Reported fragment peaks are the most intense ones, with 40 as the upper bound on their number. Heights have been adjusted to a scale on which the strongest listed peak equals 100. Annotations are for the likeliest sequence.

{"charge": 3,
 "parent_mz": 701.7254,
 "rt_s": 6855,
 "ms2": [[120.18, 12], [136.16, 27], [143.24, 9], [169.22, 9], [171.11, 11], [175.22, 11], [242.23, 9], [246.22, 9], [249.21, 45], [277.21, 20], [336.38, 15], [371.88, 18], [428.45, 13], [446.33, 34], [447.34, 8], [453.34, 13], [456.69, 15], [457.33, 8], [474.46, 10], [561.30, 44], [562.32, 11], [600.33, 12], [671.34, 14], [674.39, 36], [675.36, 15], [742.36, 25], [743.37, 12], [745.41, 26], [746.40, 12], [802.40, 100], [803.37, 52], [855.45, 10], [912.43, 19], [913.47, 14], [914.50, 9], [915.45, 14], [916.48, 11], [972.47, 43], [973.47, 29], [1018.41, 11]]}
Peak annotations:
mz,ion
175.22,y1
246.22,y2
446.33,y4
561.30,y5
674.39,y6
745.41,y7
802.40,y8
915.45,y9
972.47,y10
277.21,b2
1018.41,b10
249.21,a2
120.18,immonium F
136.16,immonium Y
447.34,y4 13C
562.32,y5 13C
675.36,y6 13C
746.40,y7 13C
803.37,y8 13C
973.47,y10 13C
Sequence: LYPVGAQFAALGLGAIDSLAR, probability 99%
Formula: C97H155N25O27
Calculated monoisotopic mass: 2102.1524 Da
Precursor error: +0.9 ppm
Intensity explained: 69%
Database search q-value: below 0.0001
Source protein: Putative virion structural protein 14 (SPN3US_0147, G5DEP0)
Position in protein: 231-251
Organism: Salmonella phage
Residues the ladder does not order: L1-Y2, P3-A10, S18-L19

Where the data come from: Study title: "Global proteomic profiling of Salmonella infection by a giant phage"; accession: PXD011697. Sampled organism(s): Salmonella phage SPN3US. Conditions of this sample: material: cells; medium: M9CA medium with glucose. Cleaved with trypsin. Recorded on Orbitrap Fusion Lumos. MS2 resolution: low (0.5 m/z tolerance).